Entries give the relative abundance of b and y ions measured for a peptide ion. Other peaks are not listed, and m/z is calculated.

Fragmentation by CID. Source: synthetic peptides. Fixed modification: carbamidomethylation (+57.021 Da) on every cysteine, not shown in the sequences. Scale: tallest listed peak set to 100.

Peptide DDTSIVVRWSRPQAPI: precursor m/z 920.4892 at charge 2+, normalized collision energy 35
- 300.1918: 1 y3
- 332.1089: 1 b3
- 419.1409: 1 b4
- 428.2504: 1 y4
- 525.3031: 2 y5
- 532.2249: 1 b5
- 555.8120: 1 y9^2
- 580.2908: 1 b10^2
- 605.3462: 1 y10^2
- 631.2933: 1 b6
- 654.8804: 1 y11^2
- 658.3413: 2 b11^2
- 681.4042: 2 y6
- 706.8677: 1 b12^2
- 711.4224: 1 y12^2
- 730.3618: 1 b7
- 754.9384: 1 y13^2
- 768.4363: 2 y7
- 770.8970: 2 b13^2
- 805.4623: 100 y14^2
- 806.4155: 30 b14^2
- 854.9419: 4 b15^2
- 862.9758: 43 y15^2
- 886.4629: 2 b8
- 954.5156: 5 y8
- 1072.5422: 1 b9
- 1110.6167: 1 y9
- 1159.5742: 1 b10
- 1209.6851: 1 y10
- 1308.7535: 1 y11
- 1315.6753: 2 b11
- 1412.7281: 1 b12
- 1540.7866: 1 b13
- 1611.8237: 1 b14

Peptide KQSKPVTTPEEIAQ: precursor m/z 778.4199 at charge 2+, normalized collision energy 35
- 218.1135: 1 y2
- 257.1608: 1 b2
- 331.1976: 1 y3
- 344.1928: 2 b3
- 385.2320: 1 b7^2
- 435.7558: 1 b8^2
- 460.2402: 1 y4
- 472.2878: 14 b4
- 484.2822: 1 b9^2
- 589.2828: 2 y5
- 613.3248: 11 b11^2
- 650.3432: 3 y12^2
- 668.4090: 14 b6
- 669.8668: 31 b12^2
- 686.3356: 38 y6
- 705.3854: 100 b13^2
- 714.3724: 17 y13^2
- 769.4567: 38 b7
- 787.3832: 3 y7
- 870.5043: 39 b8
- 888.4309: 4 y8
- 967.5571: 1 b9
- 987.4993: 1 y9
- 1084.5521: 26 y10
- 1096.5997: 5 b10
- 1212.6471: 2 y11
- 1225.6423: 9 b11
- 1299.6791: 5 y12
- 1338.7263: 9 b12
- 1409.7634: 8 b13
- 1427.7377: 2 y13

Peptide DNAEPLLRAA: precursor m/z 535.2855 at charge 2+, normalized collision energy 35
- 161.0921: 1 y2
- 230.0771: 8 b2
- 272.1843: 1 y5^2
- 301.1143: 9 b3
- 317.1932: 12 y3
- 320.7107: 3 y6^2
- 385.2320: 3 y7^2
- 420.7505: 3 y8^2
- 430.1569: 45 b4
- 430.2773: 45 y4
- 455.2431: 11 b8^2
- 477.7720: 22 y9^2
- 490.7616: 53 b9^2
- 527.2096: 35 b5
- 543.3613: 1 y5
- 640.2937: 100 b6
- 640.4141: 100 y6
- 753.3777: 10 b7
- 769.4567: 15 y7
- 840.4938: 8 y8
- 909.4789: 5 b8
- 954.5367: 1 y9
- 980.5160: 15 b9

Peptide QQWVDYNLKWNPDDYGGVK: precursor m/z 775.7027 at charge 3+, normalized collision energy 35
- 246.1812: 1 y2
- 257.1244: 2 b2
- 262.1474: 1 y5^2
- 303.2027: 1 y3
- 360.2242: 1 y4
- 377.1743: 1 y7^2
- 425.7007: 49 y8^2
- 443.2037: 2 b3
- 482.7222: 5 y9^2
- 523.2875: 37 y5
- 542.2722: 1 b4
- 575.7618: 6 y10^2
- 588.2958: 1 b9^2
- 638.3144: 11 y6
- 657.2991: 3 b5
- 681.3355: 4 b10^2
- 696.3513: 17 y12^2
- 738.3569: 8 b11^2
- 753.3414: 30 y7
- 753.3728: 30 y13^2
- 786.8834: 1 b12^2
- 820.3624: 4 b6
- 834.9045: 96 y14^2
- 844.3968: 4 b13^2
- 850.3941: 100 y8
- 901.9103: 5 b14^2
- 934.4053: 8 b7
- 941.9521: 53 y16^2
- 964.4371: 29 y9
- 1011.9527: 1 b16^2
- 1089.9976: 1 b18^2
- 1099.0211: 3 y18^2
- 1150.5164: 34 y10
- 1175.5844: 2 b9
- 1278.6113: 3 y11
- 1361.6637: 1 b10
- 1391.6954: 1 y12

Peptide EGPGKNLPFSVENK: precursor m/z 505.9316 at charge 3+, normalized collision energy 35
- 147.1128: 1 y1
- 187.0713: 1 b2
- 235.1239: 1 b5^2
- 245.1370: 3 y4^2
- 261.1557: 5 y2
- 284.1241: 1 b3
- 288.6530: 9 y5^2
- 292.1454: 1 b6^2
- 341.1456: 1 b4
- 348.6874: 3 b7^2
- 362.1872: 1 y6^2
- 390.1983: 12 y3
- 397.2138: 4 b8^2
- 410.7136: 100 y7^2
- 467.2556: 4 y8^2
- 469.2405: 1 b5
- 470.7480: 6 b9^2
- 489.2667: 17 y4
- 514.2640: 1 b10^2
- 524.2771: 2 y9^2
- 563.7982: 1 b11^2
- 576.2988: 41 y5
- 583.2834: 1 b6
- 588.3246: 6 y10^2
- 616.8353: 4 y11^2
- 628.3195: 5 b12^2
- 665.3617: 10 y12^2
- 693.8724: 2 y13^2
- 696.3675: 8 b7
- 723.3672: 27 y6
- 793.4203: 1 b8
- 820.4199: 29 y7
- 933.5040: 1 y8
- 940.4887: 1 b9
- 1027.5208: 1 b10

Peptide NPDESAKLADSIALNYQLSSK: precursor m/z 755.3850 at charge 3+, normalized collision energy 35
- 212.1030: 1 b2
- 234.1448: 6 y2
- 321.1768: 23 y3
- 327.1299: 1 b3
- 371.6719: 1 b7^2
- 420.2165: 2 y7^2
- 428.2140: 2 b8^2
- 434.2609: 21 y4
- 456.1725: 4 b4
- 463.7325: 1 b9^2
- 476.7585: 7 y8^2
- 512.2771: 11 y9^2
- 521.2460: 7 b10^2
- 543.2045: 4 b5
- 562.3195: 17 y5
- 564.7620: 18 b11^2
- 568.8192: 7 y10^2
- 612.3351: 30 y11^2
- 614.2416: 14 b6
- 621.3041: 46 b12^2
- 656.8226: 100 b13^2
- 669.8486: 5 y12^2
- 705.3672: 11 y13^2
- 713.3646: 67 b14^2
- 725.3828: 39 y6
- 742.3366: 11 b7
- 761.9092: 2 y14^2
- 770.3861: 15 b15^2
- 825.9567: 3 y15^2
- 839.4258: 83 y7
- 851.9178: 14 b16^2
- 855.4207: 4 b8
- 861.4753: 2 y16^2
- 904.9913: 3 y17^2
- 915.9471: 37 b17^2
- 926.4578: 8 b9
- 952.5098: 62 y8
- 972.4891: 49 b18^2
- 1016.0051: 13 b19^2
- 1023.5469: 74 y9
- 1027.0260: 7 y19^2
- 1041.4847: 8 b10
- 1059.5211: 6 b20^2
- 1075.5524: 1 y20^2
- 1128.5167: 11 b11
- 1136.6310: 3 y10
- 1223.6631: 5 y11
- 1241.6008: 11 b12
- 1312.6379: 7 b13
- 1338.6899: 2 y12
- 1425.7220: 2 b14
- 1522.8112: 1 y14
- 1539.7649: 1 b15
- 1702.8282: 1 b16

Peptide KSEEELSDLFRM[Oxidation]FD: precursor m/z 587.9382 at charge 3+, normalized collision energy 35
- 173.0921: 1 b3^2
- 216.1343: 1 b2
- 281.1132: 8 y2
- 292.6285: 1 y4^2
- 302.1347: 1 b5^2
- 345.1768: 1 b3
- 358.6767: 2 b6^2
- 366.1627: 10 y5^2
- 402.1927: 4 b7^2
- 422.7047: 11 y6^2
- 428.1486: 6 y3
- 459.7062: 11 b8^2
- 474.2195: 5 b4
- 480.2182: 6 y7^2
- 516.2482: 17 b9^2
- 523.7342: 11 y8^2
- 589.7824: 1 b10^2
- 603.2620: 6 b5
- 644.7975: 1 y10^2
- 667.8329: 11 b11^2
- 709.3188: 2 y11^2
- 716.3461: 9 b6
- 731.3181: 47 y5
- 741.3506: 81 b12^2
- 803.3781: 5 b7
- 814.8849: 100 b13^2
- 817.3561: 3 y13^2
- 844.4022: 5 y6
- 918.4051: 24 b8
- 959.4291: 3 y7
- 1031.4891: 9 b9
- 1046.4612: 3 y8
- 1159.5452: 1 y9

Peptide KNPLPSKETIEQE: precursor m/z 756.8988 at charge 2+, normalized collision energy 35
- 243.1452: 8 b2
- 276.1190: 6 y2
- 319.1870: 1 b6^2
- 340.1979: 1 b3
- 383.2345: 1 b7^2
- 405.1616: 4 y3
- 453.2820: 23 b4
- 482.2351: 1 y8^2
- 498.2797: 1 b9^2
- 518.2457: 2 y4
- 530.7615: 4 y9^2
- 550.3348: 2 b5
- 554.8217: 4 b10^2
- 587.3035: 4 y10^2
- 619.2933: 11 y5
- 619.3430: 11 b11^2
- 635.8299: 5 y11^2
- 637.3668: 3 b6
- 683.3723: 29 b12^2
- 692.8514: 27 y12^2
- 748.3359: 28 y6
- 765.4617: 3 b7
- 876.4309: 6 y7
- 894.5043: 4 b8
- 963.4630: 5 y8
- 995.5520: 9 b9
- 1060.5157: 100 y9
- 1108.6361: 27 b10
- 1173.5997: 4 y10
- 1237.6787: 26 b11
- 1270.6525: 57 y11
- 1365.7373: 1 b12
- 1384.6954: 10 y12

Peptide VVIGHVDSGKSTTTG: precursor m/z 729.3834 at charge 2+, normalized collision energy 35
- 278.1347: 3 y3
- 312.2282: 4 b3
- 326.1690: 1 y7^2
- 369.2496: 4 b4
- 379.1823: 5 y4
- 404.2216: 4 b8^2
- 427.1985: 6 y9^2
- 466.2144: 5 y5
- 506.3085: 39 b5
- 540.2958: 6 b11^2
- 545.2622: 44 y11^2
- 573.7729: 39 y12^2
- 590.8196: 9 b12^2
- 594.3093: 8 y6
- 605.3770: 62 b6
- 630.3149: 100 y13^2
- 641.3435: 29 b13^2
- 651.3308: 19 y7
- 679.8492: 13 y14^2
- 691.8674: 33 b14^2
- 720.4039: 77 b7
- 738.3629: 27 y8
- 807.4359: 18 b8
- 853.3898: 94 y9
- 864.4574: 14 b9
- 952.4582: 60 y10
- 992.5524: 38 b10
- 1079.5844: 5 b11
- 1089.5171: 23 y11
- 1146.5386: 36 y12
- 1180.6321: 13 b12
- 1259.6227: 14 y13
- 1281.6797: 3 b13
- 1358.6910: 1 y14

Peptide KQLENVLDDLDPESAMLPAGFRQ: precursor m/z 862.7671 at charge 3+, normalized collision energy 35
- 257.1608: 1 b2
- 303.1775: 2 y2
- 307.1689: 1 b5^2
- 338.1823: 3 y6^2
- 370.2449: 1 b3
- 394.7243: 2 y7^2
- 413.2451: 1 b7^2
- 450.2459: 1 y3
- 460.2446: 1 y8^2
- 495.7631: 1 y9^2
- 499.2875: 1 b4
- 507.2674: 5 y4
- 528.2720: 1 b9^2
- 539.2791: 1 y10^2
- 578.3045: 2 y5
- 584.8140: 1 b10^2
- 603.8004: 1 y11^2
- 613.3304: 1 b5
- 642.3275: 4 b11^2
- 652.3268: 19 y12^2
- 675.3573: 98 y6
- 690.8539: 1 b12^2
- 709.8403: 3 y13^2
- 712.3988: 3 b6
- 755.3752: 3 b13^2
- 766.3823: 2 y14^2
- 788.4413: 19 y7
- 798.8912: 6 b14^2
- 823.8958: 3 y15^2
- 825.4828: 11 b7
- 834.4098: 20 b15^2
- 881.4092: 1 y16^2
- 899.9300: 30 b16^2
- 919.4818: 14 y8
- 937.9513: 2 y17^2
- 940.5098: 2 b8
- 956.4720: 100 b17^2
- 987.4855: 1 y18^2
- 990.5189: 5 y9
- 1004.9984: 2 b18^2
- 1040.5170: 7 b19^2
- 1044.5070: 1 y19^2
- 1055.5367: 2 b9
- 1069.0277: 3 b20^2
- 1077.5510: 3 y10
- 1109.0282: 1 y20^2
- 1142.5619: 10 b21^2
- 1165.5703: 2 y21^2
- 1168.6208: 2 b10
- 1206.5936: 1 y11
- 1220.6124: 21 b22^2
- 1229.5996: 1 y22^2
- 1283.6478: 9 b11
- 1303.6464: 3 y12
- 1380.7006: 1 b12
- 1418.6732: 1 y13
- 1509.7432: 1 b13
- 1531.7573: 1 y14
- 1596.7751: 1 b14
- 1667.8123: 1 b15
- 1761.8113: 1 y16
- 1798.8528: 1 b16
- 1911.9368: 1 b17

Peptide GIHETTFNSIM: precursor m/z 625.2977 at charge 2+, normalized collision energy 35
- 263.1424: 5 y2
- 308.1717: 1 b3
- 320.1585: 1 b6^2
- 350.1744: 2 y3
- 437.2143: 1 b4
- 450.7141: 1 b8^2
- 464.2173: 2 y4
- 494.2302: 11 b9^2
- 538.2620: 4 b5
- 540.2449: 1 y9^2
- 550.7722: 100 b10^2
- 596.7870: 5 y10^2
- 611.2858: 1 y5
- 639.3097: 3 b6
- 712.3334: 2 y6
- 786.3781: 5 b7
- 813.3811: 1 y7
- 900.4210: 8 b8
- 942.4237: 1 y8
- 987.4531: 26 b9
- 1079.4827: 1 y9
- 1100.5371: 18 b10

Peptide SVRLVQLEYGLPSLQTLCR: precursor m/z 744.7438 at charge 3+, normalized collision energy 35
- 275.1443: 1 y4^2
- 278.1843: 1 b5^2
- 335.1496: 5 y2
- 339.1736: 1 y5^2
- 342.2136: 1 b6^2
- 343.2088: 1 b3
- 395.7156: 1 y6^2
- 439.2317: 1 y7^2
- 448.2337: 5 y3
- 456.2929: 2 b4
- 463.2769: 2 b8^2
- 487.7580: 45 y8^2
- 544.8086: 8 b9^2
- 549.2814: 10 y4
- 555.3613: 3 b5
- 573.3193: 23 b10^2
- 629.8613: 88 b11^2
- 654.3425: 11 y11^2
- 677.3399: 12 y5
- 678.3877: 14 b12^2
- 683.4199: 6 b6
- 718.8638: 8 y12^2
- 778.4457: 5 b14^2
- 790.4240: 6 y6
- 796.5040: 2 b7
- 839.4351: 2 y14^2
- 877.4560: 6 y7
- 888.9693: 3 y15^2
- 892.9989: 6 b16^2
- 925.5466: 7 b8
- 945.5113: 1 y16^2
- 974.5088: 100 y8
- 1023.5619: 1 y17^2
- 1073.0961: 1 y18^2
- 1087.5929: 2 y9
- 1088.6099: 6 b9
- 1144.6143: 3 y10
- 1145.6313: 11 b10
- 1258.7155: 23 b11
- 1307.6776: 1 y11
- 1442.8002: 1 b13
- 1549.8043: 1 y13
- 1677.8629: 1 y14

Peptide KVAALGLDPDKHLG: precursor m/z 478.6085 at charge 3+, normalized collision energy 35
- 189.1234: 11 y2
- 227.6423: 8 y4^2
- 228.1707: 8 b2
- 242.1681: 2 b5^2
- 270.6788: 1 b6^2
- 285.1557: 1 y5^2
- 299.2078: 2 b3
- 326.1823: 7 y3
- 327.2209: 4 b7^2
- 333.6821: 100 y6^2
- 370.2449: 4 b4
- 384.7343: 2 b8^2
- 391.1956: 14 y7^2
- 433.2607: 1 b9^2
- 447.7376: 18 y8^2
- 454.2773: 24 y4
- 476.2484: 1 y9^2
- 483.3289: 7 b5
- 532.7904: 10 y10^2
- 540.3504: 18 b6
- 554.8217: 1 b11^2
- 568.3090: 11 y11^2
- 569.3042: 9 y5
- 603.8275: 77 y12^2
- 623.3511: 24 b12^2
- 653.3617: 99 y13^2
- 653.4344: 99 b7
- 666.3569: 45 y6
- 679.8932: 1 b13^2
- 768.4614: 33 b8
- 781.3839: 12 y7
- 865.5142: 1 b9
- 894.4680: 1 y8
- 951.4894: 3 y9
- 980.5411: 4 b10
- 1064.5735: 1 y10
- 1108.6361: 2 b11
- 1135.6106: 1 y11
- 1206.6477: 1 y12